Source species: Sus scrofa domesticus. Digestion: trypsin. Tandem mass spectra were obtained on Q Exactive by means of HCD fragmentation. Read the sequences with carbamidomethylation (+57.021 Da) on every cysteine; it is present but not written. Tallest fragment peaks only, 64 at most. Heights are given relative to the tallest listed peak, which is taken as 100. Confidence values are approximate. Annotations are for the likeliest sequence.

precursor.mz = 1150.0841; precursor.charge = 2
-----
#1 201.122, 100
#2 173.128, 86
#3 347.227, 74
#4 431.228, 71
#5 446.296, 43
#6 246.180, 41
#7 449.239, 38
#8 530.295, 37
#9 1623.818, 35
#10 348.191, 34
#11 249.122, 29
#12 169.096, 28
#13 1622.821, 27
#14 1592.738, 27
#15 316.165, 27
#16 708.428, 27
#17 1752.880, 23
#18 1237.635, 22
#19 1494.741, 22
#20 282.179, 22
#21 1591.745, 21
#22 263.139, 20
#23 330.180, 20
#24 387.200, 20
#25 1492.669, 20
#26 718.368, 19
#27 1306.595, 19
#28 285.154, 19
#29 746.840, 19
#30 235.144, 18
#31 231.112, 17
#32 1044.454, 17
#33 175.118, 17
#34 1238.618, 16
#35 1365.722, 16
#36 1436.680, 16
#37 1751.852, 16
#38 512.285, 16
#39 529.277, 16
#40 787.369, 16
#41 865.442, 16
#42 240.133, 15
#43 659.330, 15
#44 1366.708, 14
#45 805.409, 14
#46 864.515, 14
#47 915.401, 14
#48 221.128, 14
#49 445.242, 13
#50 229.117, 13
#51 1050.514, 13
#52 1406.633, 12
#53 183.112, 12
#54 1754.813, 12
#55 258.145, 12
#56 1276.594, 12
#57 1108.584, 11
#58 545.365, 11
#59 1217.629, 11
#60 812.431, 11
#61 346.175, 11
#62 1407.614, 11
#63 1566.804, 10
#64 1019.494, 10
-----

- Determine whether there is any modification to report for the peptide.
  No, nothing to report.

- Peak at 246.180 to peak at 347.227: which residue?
  The gap is 101.047, which matches threonine (T), residue mass 101.048.

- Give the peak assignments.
  y2+ +VK = 246.180; y3+ +T = 347.227; y4+ +V = 446.296; y5+ +V = 545.365; y6+ +Y = 708.428; y8+ +GV = 864.515; y10+ +DE = 1108.584; y11+ +E = 1237.635; y12+ +K = 1365.722; y13+ +E = 1494.741; y15+ +GA = 1622.821; y16+ +E = 1751.852; b2+ +SI = 201.122; b3+ +F = 348.191; b4+ +T = 449.239; b8+ = 805.409; b12+ = 1306.595; b14+ +EG = 1492.669; b14++ = 746.840; b15+ +V = 1591.745; b16+ +Y = 1754.813; b2-H2O+ = 183.112; b3-H2O+ = 330.180; b4-H2O+ = 431.228; b5-H2O+ = 530.295; b6-H2O+ = 659.330; b15-H2O++ = 787.369; a2+ = 173.128; internal-FT-CO = 221.128; internal-VE = 229.117; internal-FT-H2O = 231.112; internal-VY-CO = 235.144; internal-EK-H2O = 240.133; internal-FT = 249.122; internal-EK = 258.145; internal-VY = 263.139; b15+ iso1 = 1592.738; y15+ iso1 = 1623.818

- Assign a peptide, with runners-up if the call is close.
    SIFTVEGAEKEDEGVYVVTVK (prob. 0.99)